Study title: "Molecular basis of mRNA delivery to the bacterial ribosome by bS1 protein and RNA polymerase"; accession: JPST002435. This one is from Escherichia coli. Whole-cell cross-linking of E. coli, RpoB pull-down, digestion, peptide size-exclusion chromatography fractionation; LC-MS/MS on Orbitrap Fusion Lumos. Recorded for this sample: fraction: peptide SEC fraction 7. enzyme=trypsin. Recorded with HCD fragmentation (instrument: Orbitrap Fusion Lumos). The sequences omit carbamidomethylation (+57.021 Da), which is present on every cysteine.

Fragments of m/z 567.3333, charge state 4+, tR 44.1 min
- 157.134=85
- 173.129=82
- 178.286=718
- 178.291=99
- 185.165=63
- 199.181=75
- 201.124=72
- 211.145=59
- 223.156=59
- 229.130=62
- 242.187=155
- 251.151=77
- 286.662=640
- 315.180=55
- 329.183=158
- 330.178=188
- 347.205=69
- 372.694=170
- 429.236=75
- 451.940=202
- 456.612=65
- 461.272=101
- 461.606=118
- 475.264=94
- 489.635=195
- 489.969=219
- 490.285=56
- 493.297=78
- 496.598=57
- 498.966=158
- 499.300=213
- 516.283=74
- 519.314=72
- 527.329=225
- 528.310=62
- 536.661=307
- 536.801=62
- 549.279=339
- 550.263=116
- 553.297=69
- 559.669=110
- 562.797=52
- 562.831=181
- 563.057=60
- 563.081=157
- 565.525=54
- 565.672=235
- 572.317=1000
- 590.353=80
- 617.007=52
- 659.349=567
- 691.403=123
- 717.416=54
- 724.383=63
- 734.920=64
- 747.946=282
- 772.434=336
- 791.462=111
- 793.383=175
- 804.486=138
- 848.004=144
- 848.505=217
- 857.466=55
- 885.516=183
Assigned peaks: 347.21 -> y3 +ATR, 475.26 -> y4 +Q, 572.32 -> y5 +P, 286.66 -> y5 2+, 659.35 -> y6 +S, 330.18 -> y6 2+, 772.43 -> y7 +L, 885.52 -> y8 +L, 251.15 -> b2 +HL, 315.18 -> b5 2+ +LQH, 372.69 -> b6 2+ +D, 857.47 -> b7 +L, 429.24 -> b7 2+, 536.80 -> b9 2+ +SK, 691.40 -> b12 2+ +PLV, 461.27 -> b12 3+, 747.95 -> b13 2+ +L, 498.97 -> b13 3+, 804.49 -> b14 2+ +L, 536.66 -> b14 3+, 848.00 -> b15 2+ +S, 565.67 -> b15 3+, 229.13 -> y4-H2O 2+, 223.16 -> a2, 562.83 -> precursor-H2O 4+, 563.08 -> precursor-NH3 4+, 173.13 -> int LS-CO, 201.12 -> int LS, 211.15 -> int PL, 461.61 -> b12 3+ isotope, 499.30 -> b13 3+ isotope, 848.51 -> b15 2+ isotope
Candidates:
  HLLQHDLSKPLVLLSPQATR	near certain
Modified residues: none
Molecular formula: C102H172N30O28
Theoretical neutral mass: 2265.2957 Da
Explained intensity: 61%
Bond coverage: 11 of 19
Protein: Bifunctional uridylyltransferase/uridylyl-removing enzyme (glnD, Q8X8Y6)
Residues: 686-705
Observed mass: 2265.304 Da